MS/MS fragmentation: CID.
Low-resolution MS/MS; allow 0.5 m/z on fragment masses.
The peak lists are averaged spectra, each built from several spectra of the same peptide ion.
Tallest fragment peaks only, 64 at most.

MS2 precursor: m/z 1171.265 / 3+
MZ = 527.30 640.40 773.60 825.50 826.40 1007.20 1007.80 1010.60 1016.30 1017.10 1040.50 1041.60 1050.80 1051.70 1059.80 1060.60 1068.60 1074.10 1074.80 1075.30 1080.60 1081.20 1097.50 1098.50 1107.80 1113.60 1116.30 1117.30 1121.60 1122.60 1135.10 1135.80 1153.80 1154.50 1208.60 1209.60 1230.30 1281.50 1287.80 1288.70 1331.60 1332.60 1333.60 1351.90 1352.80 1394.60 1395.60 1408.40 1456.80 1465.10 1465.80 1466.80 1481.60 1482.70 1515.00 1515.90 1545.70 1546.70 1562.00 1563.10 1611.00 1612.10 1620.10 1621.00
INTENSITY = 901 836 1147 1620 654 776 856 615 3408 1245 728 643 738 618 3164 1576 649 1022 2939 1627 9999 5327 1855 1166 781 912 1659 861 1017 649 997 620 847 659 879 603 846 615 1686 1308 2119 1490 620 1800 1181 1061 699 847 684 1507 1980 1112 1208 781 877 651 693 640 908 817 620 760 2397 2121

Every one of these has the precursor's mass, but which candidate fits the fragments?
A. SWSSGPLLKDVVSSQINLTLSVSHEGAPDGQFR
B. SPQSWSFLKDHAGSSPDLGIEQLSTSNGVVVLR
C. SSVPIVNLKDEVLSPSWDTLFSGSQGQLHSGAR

Choose C, SSVPIVNLKDEVLSPSWDTLFSGSQGQLHSGAR. Matches among the b and y ions: 5 for A, 2 for B and 23 for C.

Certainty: confident, 99%
Peak labels:
y(5)+: 527.30
y(6)+: 640.40
y(8)+: 825.50
y(10)+: 1040.50
y(11)+: 1097.50
y(13)+: 1331.60
y(15)+: 1545.70
y(15)++: 773.60
y(19)++: 1016.30
y(20)++: 1059.80
y(21)++: 1116.30
y(23)++: 1230.30
y(24)++: 1287.80
y(25)++: 1351.90
y(26)++: 1408.40
y(27)++: 1465.10
y(28)++: 1515.00
y(30)++: 1620.10
y(30)+++: 1080.60
b(12)+: 1281.50
b(13)+: 1394.60
b(14)+: 1481.60
b(22)++: 1208.60
b(29)++: 1562.00
y(30)-H2O++: 1611.00
y(31)+++ or b(32)+++: 1113.60
y(8)+ isotope: 826.40
y(11)+ isotope: 1098.50
y(13)+ isotope: 1332.60
b(13)+ isotope: 1395.60
b(14)+ isotope: 1482.70
y(15)+ isotope: 1546.70